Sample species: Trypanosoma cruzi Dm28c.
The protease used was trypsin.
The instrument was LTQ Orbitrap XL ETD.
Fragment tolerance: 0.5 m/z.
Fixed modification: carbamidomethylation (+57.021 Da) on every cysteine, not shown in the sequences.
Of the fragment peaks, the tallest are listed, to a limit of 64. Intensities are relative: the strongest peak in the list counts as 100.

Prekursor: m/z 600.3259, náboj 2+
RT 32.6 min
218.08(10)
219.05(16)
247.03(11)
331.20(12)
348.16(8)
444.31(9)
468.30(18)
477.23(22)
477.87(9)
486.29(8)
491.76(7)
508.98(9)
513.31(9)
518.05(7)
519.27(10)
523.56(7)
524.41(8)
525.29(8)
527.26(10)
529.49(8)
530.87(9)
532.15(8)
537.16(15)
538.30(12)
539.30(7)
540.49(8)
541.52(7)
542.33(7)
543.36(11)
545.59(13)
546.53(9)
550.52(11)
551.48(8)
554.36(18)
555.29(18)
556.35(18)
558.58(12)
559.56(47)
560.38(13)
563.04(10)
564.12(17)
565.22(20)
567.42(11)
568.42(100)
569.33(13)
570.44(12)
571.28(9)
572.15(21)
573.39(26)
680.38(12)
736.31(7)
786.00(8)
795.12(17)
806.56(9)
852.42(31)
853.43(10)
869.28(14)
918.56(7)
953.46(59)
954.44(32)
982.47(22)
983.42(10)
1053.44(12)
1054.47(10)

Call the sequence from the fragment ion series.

Taking the precursor at m/z 600.3259 with its charge of 2+, we get a neutral mass of 1198.637 Da.

y ladder as read from the C-terminus, with water plus a proton (19.018) as the base:
y2 218.08: +199.06 = a gap, perhaps A + K/Q
y3 331.20: +113.12 = L/I
y4 444.31: +113.11 = L/I
y5 543.36: +99.05 = V
y6 680.38: +137.02 = H
y8 852.42: +172.04 = a gap, perhaps A + T, or D + G
y9 953.46: +101.04 = T
From: last y ion; to: whole peptide (MH+); difference: 246.18 = a gap, perhaps D + M, or F + V, or M(+15.99) + V

Beginning at a proton (1.007), read the b ions from the N-terminus:
b2 247.03: +246.02 = a gap, perhaps D + M, or F + V, or M(+15.99) + V
b3 348.16: +101.13 = T
b 869.28: +521.12 = residues left unassigned
b 982.47: +113.19 = L/I
b 1053.44: +70.97 = A
Delta (MH+ - H2O - last b): 128.19 = K/Q

Sequence with mass gaps: (246.02 Da)T(172.04 Da)HVLLA(K/Q). Mass does not tell L from I, so L stands for either.

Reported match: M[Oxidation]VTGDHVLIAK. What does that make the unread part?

- M[Oxidation]V: calculated 246.104, observed 246.02
- GD: calculated 172.048, observed 172.04
Whole peptide: calculated 1198.638 Da, measured 1198.637.

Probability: 0.99
Marked peaks: 218.08 y2; 331.20 y3; 444.31 y4; 543.36 y5; 680.38 y6; 852.42 y8; 953.46 y9; 477.23 y9++; 247.03 b2; 348.16 b3; 869.28 b8; 982.47 b9; 491.76 b9++; 1053.44 b10; 219.05 a2; 527.26 b10++ or y10++; 853.43 y8 13C; 954.44 y9 13C; 983.42 b9 13C; 1054.47 b10 13C